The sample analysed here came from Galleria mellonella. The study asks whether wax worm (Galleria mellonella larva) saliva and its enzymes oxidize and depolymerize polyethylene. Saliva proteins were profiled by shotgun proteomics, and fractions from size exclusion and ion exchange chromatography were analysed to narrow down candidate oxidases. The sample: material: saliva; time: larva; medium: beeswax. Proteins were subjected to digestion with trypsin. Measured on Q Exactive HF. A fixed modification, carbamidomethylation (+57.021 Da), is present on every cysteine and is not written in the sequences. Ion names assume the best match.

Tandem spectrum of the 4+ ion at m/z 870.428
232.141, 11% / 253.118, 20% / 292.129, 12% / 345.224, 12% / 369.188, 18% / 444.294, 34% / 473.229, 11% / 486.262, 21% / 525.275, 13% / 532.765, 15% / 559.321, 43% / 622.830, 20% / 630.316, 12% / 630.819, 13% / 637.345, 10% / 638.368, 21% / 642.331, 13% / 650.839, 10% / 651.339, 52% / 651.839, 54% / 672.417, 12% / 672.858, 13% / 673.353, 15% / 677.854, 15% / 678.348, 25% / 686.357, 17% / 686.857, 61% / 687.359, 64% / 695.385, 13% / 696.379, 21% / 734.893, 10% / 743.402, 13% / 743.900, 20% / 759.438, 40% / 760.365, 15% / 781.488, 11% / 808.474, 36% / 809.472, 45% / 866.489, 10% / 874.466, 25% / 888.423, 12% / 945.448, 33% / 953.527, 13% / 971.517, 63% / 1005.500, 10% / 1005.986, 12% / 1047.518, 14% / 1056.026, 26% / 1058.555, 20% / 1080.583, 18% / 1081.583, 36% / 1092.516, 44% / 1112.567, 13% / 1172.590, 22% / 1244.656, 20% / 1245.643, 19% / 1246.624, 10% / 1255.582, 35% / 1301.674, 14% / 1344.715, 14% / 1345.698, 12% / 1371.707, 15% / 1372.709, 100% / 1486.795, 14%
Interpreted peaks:
232.141	y2
345.224	y3
444.294	y4
559.321	y5
759.438	y7
874.466	y8
971.517	y9
486.262	y9++
1058.555	y10
1172.590	y11
1372.709	y13
686.857	y13++
1005.500	y19++
1056.026	y20++
1112.567	y21++
760.365	b6
888.423	b7
945.448	b8
473.229	b8++
1092.516	b9
1255.582	b10
677.854	y13-H2O++
678.348	y13-NH3++
1047.518	y20-NH3++
525.275	internal FYIT
687.359	y13++ 13C
Ranking:
#1 IRDM(+15.99)IDQGFYITNTGEHVSINSPDSIDVLGR (firm, 99%)
Chemical formula: C149H236N42O52S
Backbone bonds with an ion: 17 of 30
Precursor neutral mass: 3477.683 Da